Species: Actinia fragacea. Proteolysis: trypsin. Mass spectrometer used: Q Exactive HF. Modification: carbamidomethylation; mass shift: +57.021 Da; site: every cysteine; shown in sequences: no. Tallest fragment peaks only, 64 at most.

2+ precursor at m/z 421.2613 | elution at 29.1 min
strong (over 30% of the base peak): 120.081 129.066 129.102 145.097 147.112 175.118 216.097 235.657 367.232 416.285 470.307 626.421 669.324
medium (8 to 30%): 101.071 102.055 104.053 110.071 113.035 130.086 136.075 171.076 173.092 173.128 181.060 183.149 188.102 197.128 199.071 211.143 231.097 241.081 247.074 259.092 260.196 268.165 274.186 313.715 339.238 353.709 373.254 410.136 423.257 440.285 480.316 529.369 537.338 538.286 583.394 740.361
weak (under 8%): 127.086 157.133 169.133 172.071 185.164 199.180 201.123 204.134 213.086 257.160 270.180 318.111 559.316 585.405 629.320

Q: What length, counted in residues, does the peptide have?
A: Peptide length = 8 residues.

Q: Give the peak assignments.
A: 626.42 [y6], 147.11 [y1], 129.10 [y1-H2O], 367.23 [internal PIGV], 216.10 [b2], 416.29 [y4], 313.72 [y6 2+], 260.20 [y2], 130.09 [y1-NH3], 199.07 [b2-NH3], 268.17 [internal PIG], 480.32 [internal PIGVI], 529.37 [y5], 188.10 [a2], 270.18 [internal IGV]

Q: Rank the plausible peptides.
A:
* TNPIGVIK | 0.99
Likely interfering peptide: TAMDYIK [z=2] - 173.09 [b2], 423.26 [y3], 538.29 [y4], 669.32 [y5], 740.36 [y6]